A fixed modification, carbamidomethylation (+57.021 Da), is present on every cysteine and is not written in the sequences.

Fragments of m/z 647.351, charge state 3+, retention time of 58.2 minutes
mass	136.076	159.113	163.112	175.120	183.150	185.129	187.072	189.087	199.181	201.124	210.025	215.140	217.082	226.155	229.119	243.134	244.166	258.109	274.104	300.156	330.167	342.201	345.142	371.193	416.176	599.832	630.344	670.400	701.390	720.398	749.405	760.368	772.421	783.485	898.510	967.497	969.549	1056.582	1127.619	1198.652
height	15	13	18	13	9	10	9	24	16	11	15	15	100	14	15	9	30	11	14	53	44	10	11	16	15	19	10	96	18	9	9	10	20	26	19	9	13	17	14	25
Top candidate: SELIDAIAASADIPKAAAGR (confidence 0.99)
Formula: C83H142N24O29
Theoretical neutral mass: 1939.0375 Da
Intensity explained: 73%
Cleavages seen: 11 of 19
Assignments: 217.082: b_2, 670.400: y_7, 300.156: int IDA, 330.167: b_3, 783.485: y_8, 1198.652: y_13, 189.087: a_2, 898.510: y_9, 599.832: y_13^2+, 1056.582: y_11, 371.193: int DAIA, 215.140: int EL-28, 229.119: int ID, 226.155: int PK, 274.104: int SAD, 1127.619: y_12, 175.120: y_1, 969.549: y_10, 345.142: int ASAD, 201.124: int ID-28, 342.201: int LID, 185.129: int AI, 187.072: int DA, 243.134: int EL, 749.405: y_16^2+

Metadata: The proteins were cleaved with trypsin. Fragmentation was carried out by HCD, with Q Exactive HF as the instrument.